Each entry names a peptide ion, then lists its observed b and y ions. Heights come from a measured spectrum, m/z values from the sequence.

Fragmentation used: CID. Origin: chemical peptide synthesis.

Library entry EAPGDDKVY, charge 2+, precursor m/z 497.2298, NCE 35
```
182.081 17 "y1"
201.087 3 "b2"
397.190 100 "y7 2+"
406.693 1 "b8 2+"
432.709 1 "y8 2+"
524.271 3 "y4"
696.320 2 "y6"
793.373 13 "y7"
812.378 9 "b8"
```

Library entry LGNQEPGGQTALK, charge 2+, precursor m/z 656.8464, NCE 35
```
413.214 8 "b4"
542.257 77 "b5"
600.304 23 "y12 2+"
617.362 15 "y6"
639.310 92 "b6"
753.353 100 "b8"
771.436 100 "y8"
900.479 23 "y9"
```

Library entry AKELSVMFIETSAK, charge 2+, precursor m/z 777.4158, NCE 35
```
305.182 4 "y3"
329.182 12 "b3"
398.216 2 "y7 2+"
406.230 15 "y4"
442.266 17 "b4"
529.298 10 "b5"
535.272 22 "y5"
574.805 3 "b10 2+"
613.328 2 "y11 2+"
625.328 1 "b11 2+"
628.366 30 "b6"
648.356 26 "y6"
677.850 2 "y12 2+"
704.363 1 "b13 2+"
741.897 17 "y13 2+"
759.407 55 "b7"
795.425 48 "y7"
906.475 16 "b8"
926.465 100 "y8"
1019.559 19 "b9"
1025.534 52 "y9"
1112.566 98 "y10"
1148.602 14 "b10"
1225.650 50 "y11"
1249.650 7 "b11"
1336.682 9 "b12"
1354.692 73 "y12"
1407.719 6 "b13"
```

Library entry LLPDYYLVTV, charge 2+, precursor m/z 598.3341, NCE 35
```
219.134 37 "y2"
227.175 14 "b2"
318.202 18 "y3"
431.286 60 "y4"
439.255 5 "b4"
757.413 2 "y6"
765.382 100 "b6"
872.440 1 "y7"
878.466 21 "b7"
969.493 17 "y8"
977.534 91 "b8"
1078.582 13 "b9"
```

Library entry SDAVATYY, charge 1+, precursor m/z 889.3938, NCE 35
```
345.145 7 "y2"
373.172 3 "b4"
444.209 12 "b5"
446.192 3 "y3"
517.229 10 "y4"
545.257 26 "b6"
616.298 3 "y5"
708.320 100 "b7"
```

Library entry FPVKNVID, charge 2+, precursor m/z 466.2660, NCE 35
```
245.128 14 "b2"
247.129 11 "y2"
343.205 17 "b6 2+"
344.197 8 "b3"
392.732 86 "y7 2+"
399.747 100 "b7 2+"
460.240 11 "y4"
588.335 11 "y5"
685.403 56 "b6"
687.404 36 "y6"
784.456 11 "y7"
798.487 36 "b7"
```

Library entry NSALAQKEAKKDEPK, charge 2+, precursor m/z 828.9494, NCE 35
```
273.119 17 "b3"
373.208 8 "y3"
457.241 6 "b5"
488.235 13 "y4"
616.330 27 "y5"
642.849 15 "b12 2+"
692.893 31 "y12 2+"
707.370 100 "b13 2+"
728.412 12 "y13 2+"
744.425 27 "y6"
755.897 20 "b14 2+"
944.505 29 "y8"
1041.569 22 "b10"
1072.600 18 "y9"
1169.664 29 "b11"
1271.695 21 "y11"
1284.691 24 "b12"
1413.733 28 "b13"
```